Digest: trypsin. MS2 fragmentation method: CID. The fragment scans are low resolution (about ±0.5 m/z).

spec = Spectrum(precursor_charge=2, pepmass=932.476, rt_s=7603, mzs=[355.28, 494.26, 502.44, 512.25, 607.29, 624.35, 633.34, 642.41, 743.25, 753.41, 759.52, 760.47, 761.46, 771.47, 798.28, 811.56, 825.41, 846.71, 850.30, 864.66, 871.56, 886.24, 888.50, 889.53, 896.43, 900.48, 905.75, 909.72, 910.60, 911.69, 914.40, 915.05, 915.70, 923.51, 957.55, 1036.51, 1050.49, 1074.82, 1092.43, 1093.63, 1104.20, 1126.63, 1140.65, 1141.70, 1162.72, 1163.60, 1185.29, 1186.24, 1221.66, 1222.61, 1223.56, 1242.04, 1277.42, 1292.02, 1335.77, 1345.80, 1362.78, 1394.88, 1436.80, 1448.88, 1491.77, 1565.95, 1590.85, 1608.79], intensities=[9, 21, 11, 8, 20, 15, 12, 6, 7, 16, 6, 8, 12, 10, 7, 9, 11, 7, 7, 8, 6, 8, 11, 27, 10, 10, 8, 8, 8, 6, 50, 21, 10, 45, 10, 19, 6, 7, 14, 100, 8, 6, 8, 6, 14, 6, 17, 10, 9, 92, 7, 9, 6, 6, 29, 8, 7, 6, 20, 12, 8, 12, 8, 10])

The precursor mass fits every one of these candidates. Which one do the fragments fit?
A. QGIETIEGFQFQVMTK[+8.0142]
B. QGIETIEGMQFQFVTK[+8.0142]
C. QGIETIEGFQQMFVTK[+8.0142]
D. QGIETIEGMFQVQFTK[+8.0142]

Best fit: C

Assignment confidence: confident
What each peak is: y3 at 355.28, y4 at 502.44, b5-NH3 at 512.25, b6-H2O at 624.35, y5 at 633.34, b6 at 642.41, b7-H2O at 753.41, y6 at 761.46, b7 at 771.47, y7-H2O at 871.56, y7 at 889.53, p-H2O 2+ at 923.51, b9-H2O at 957.55, y8 at 1036.51, y9 at 1093.63, y10 at 1222.61, y10 13C at 1223.56, y11 at 1335.77, b12-NH3 at 1345.80, b12 at 1362.78, y12 at 1436.80, b13-H2O at 1491.77, y13 at 1565.95, b14-H2O at 1590.85, b14 at 1608.79